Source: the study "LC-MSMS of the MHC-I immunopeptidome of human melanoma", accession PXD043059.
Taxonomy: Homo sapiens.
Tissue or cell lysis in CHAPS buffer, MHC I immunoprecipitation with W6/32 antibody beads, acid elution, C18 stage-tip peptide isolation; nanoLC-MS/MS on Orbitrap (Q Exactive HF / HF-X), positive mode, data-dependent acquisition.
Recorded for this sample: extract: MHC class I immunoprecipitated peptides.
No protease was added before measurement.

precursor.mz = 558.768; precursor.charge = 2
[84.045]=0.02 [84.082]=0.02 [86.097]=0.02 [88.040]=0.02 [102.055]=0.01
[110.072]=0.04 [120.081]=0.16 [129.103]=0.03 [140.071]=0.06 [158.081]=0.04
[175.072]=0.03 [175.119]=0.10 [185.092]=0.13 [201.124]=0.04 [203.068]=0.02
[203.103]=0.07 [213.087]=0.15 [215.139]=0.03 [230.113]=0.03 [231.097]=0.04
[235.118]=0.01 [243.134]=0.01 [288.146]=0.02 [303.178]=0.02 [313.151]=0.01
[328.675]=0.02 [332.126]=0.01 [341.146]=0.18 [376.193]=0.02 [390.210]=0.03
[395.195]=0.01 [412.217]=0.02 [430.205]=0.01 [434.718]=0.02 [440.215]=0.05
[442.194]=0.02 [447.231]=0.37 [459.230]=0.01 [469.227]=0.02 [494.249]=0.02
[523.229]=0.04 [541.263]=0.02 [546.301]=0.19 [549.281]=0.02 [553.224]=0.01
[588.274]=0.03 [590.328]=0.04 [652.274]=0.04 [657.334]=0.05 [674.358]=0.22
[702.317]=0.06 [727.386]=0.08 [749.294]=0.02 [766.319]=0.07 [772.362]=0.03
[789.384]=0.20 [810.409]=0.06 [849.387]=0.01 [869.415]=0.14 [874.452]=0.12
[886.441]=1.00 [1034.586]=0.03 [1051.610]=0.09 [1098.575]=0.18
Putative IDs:
#1 ETPDQVGSQR, 0.99
PTMs: none | Calculated mass: 1115.5207 Da | Matched intensity: 64% | Cleavages seen: 9 of 9 | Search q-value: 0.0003 | Source protein: Protein kinase C epsilon type (PRKCE, Q02156) | Position in protein: 227-236 | Protein's organism: Homo sapiens | Precursor neutral mass: 1115.521 Da | Order not shown by the fragments: none
Peak identities: [(84.045, "imm(E-H2O)"), (88.040, "imm(D)"), (102.055, "a1"), (175.119, "y1"), (203.103, "a2"), (213.087, "b2-H2O"), (231.097, "b2"), (303.178, "y2"), (328.675, "y6-H2O^2"), (341.146, "int. PDQ"), (390.210, "y3"), (395.195, "y7^2"), (430.205, "y4-NH3"), (434.718, "y8-H2O^2"), (440.215, "int. PDQV"), (442.194, "int. TPDQ"), (447.231, "y4"), (494.249, "y9^2"), (546.301, "y5"), (553.224, "b5-H2O"), (657.334, "y6-NH3"), (674.358, "y6"), (772.362, "y7-NH3"), (789.384, "y7"), (869.415, "y8-NH3"), (886.441, "y8")]
Likely also present: DSFNEM(+15.99)NSR (2+, m/z 558.23): b2 203.068, y3 376.193, y4 523.229, y5 652.274, y6 766.319